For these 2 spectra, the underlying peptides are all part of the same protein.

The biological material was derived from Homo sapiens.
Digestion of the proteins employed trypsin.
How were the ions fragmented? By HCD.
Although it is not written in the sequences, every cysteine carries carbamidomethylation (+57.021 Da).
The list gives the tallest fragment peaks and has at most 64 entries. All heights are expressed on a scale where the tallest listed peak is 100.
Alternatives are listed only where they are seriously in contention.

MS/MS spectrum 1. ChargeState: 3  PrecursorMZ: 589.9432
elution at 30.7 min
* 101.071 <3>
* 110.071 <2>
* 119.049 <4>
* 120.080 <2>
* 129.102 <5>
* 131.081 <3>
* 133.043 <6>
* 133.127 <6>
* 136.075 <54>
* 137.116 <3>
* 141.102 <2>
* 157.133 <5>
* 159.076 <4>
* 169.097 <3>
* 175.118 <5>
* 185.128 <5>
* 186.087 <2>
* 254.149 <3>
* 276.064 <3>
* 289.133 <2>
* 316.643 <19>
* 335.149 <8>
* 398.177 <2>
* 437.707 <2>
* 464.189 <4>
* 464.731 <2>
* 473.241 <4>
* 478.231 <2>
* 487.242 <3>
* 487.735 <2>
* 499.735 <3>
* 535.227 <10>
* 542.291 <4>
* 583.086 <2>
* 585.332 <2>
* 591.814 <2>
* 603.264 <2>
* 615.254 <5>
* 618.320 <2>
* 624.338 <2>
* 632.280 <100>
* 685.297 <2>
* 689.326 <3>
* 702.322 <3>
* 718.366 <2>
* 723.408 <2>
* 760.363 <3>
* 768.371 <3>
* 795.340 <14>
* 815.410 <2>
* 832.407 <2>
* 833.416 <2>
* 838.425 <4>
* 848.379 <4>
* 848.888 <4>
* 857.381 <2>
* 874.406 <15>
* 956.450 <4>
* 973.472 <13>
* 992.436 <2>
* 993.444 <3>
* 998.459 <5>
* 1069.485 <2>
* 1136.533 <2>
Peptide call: GTICKEANVYPAECR
Assignment confidence: 0.99
Ions assigned: {"131.081": "a2", "133.043": "imm. C(cam)", "136.075": "imm. Y", "141.102": "PA-CO internal", "159.076": "b2", "169.097": "PA internal", "175.118": "y1", "186.087": "AN internal", "254.149": "b3-H2O", "289.133": "CK internal", "316.643": "y5(2+)", "335.149": "y2", "398.177": "y6(2+)", "437.707": "b8(2+)", "464.189": "y3", "478.231": "b9-H2O(2+)", "487.242": "b9(2+)", "535.227": "y4", "615.254": "y5-NH3", "632.280": "y5", "689.326": "b6", "760.363": "b7", "795.340": "y6", "857.381": "b8-NH3", "874.406": "b8", "956.450": "b9-NH3", "973.472": "b9", "1136.533": "b10"}

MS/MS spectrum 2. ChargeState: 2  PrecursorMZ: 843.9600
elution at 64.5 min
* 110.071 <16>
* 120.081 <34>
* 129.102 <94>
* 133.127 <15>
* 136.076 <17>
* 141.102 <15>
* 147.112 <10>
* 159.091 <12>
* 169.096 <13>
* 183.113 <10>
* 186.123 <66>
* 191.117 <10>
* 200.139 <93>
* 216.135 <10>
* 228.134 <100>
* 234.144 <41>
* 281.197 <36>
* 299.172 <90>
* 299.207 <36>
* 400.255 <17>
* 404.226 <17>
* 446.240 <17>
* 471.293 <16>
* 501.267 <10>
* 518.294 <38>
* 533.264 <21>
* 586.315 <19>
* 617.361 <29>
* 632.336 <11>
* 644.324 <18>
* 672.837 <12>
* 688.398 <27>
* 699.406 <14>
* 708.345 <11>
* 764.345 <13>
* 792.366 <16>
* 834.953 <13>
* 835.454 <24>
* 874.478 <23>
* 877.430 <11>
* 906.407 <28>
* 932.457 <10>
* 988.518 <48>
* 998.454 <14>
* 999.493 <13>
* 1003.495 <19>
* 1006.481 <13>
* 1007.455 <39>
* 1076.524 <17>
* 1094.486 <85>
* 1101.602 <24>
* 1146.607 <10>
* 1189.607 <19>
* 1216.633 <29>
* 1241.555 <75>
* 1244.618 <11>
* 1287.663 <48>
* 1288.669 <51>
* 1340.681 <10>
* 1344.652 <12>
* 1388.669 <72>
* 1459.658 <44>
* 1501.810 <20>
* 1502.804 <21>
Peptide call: GKLTADINWAVNGISK
Assignment confidence: 0.99
Ions assigned: {"129.102": "y1-H2O", "147.112": "y1", "159.091": "imm. W", "169.096": "b2-NH3", "186.123": "b2", "216.135": "y2-H2O", "234.144": "y2", "281.197": "b3-H2O", "299.207": "b3", "400.255": "b4", "471.293": "b5", "501.267": "y5-NH3", "518.294": "y5", "586.315": "b6", "617.361": "y6", "688.398": "y7", "699.406": "b7", "834.953": "precursor-H2O(2+)", "835.454": "precursor-NH3(2+)", "874.478": "y8", "988.518": "y9", "1101.602": "y10", "1216.633": "y11", "1287.663": "y12", "1288.669": "y12 M+1", "1340.681": "b13", "1501.810": "y14", "1502.804": "y14 M+1"}

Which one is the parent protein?
DNA-directed RNA polymerase I subunit RPA2 (POLR1B, Q9H9Y6).

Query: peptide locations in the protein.
GTICKEANVYPAECR (90-104), GKLTADINWAVNGISK (112-127).

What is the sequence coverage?
31 of 1135 residues (3%).